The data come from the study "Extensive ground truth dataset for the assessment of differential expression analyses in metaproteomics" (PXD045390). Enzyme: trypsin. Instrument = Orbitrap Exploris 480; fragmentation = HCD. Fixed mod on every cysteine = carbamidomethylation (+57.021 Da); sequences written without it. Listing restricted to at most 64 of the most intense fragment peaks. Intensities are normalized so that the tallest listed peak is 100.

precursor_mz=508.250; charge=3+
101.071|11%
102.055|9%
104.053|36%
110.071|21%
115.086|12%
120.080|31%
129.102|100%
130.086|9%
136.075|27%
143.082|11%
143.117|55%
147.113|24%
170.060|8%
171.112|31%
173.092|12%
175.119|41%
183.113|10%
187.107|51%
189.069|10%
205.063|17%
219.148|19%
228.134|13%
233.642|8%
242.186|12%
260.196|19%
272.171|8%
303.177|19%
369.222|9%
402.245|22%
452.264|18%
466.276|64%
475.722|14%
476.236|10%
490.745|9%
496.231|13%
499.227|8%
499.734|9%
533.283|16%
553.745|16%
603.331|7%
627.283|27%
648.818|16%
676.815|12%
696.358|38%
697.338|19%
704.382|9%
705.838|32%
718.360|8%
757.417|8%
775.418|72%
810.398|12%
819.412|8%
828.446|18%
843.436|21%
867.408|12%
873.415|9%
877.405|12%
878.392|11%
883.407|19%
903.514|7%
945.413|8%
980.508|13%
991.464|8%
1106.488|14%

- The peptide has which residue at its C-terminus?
  Arginine (R).

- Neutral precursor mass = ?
  1521.728 Da, which is the difference m/z − 1.00728 multiplied by 3.

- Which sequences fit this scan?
    AVVFDGSEDYHKR, 0.98

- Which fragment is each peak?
  143.117 a2; 175.119 y1; 171.112 b2; 120.080 immonium F; 627.283 y10(2+); 136.075 immonium Y; 110.071 immonium H; 553.745 y9(2+); 1106.488 y9; 496.231 y8(2+); 242.186 a3; 676.815 y11(2+); 102.055 immonium E; 718.360 y5; 991.464 y8; 603.331 y4

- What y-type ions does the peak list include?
  y1, y4, y5, y8, y9, y10 and y11.

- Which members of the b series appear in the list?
  b2.

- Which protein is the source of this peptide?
  Dihydroxy-acid dehydratase (ilvD4, Q1MCR8, Rhizobium johnstonii), residues 425 to 437 (other genes whose proteins hold it: 13).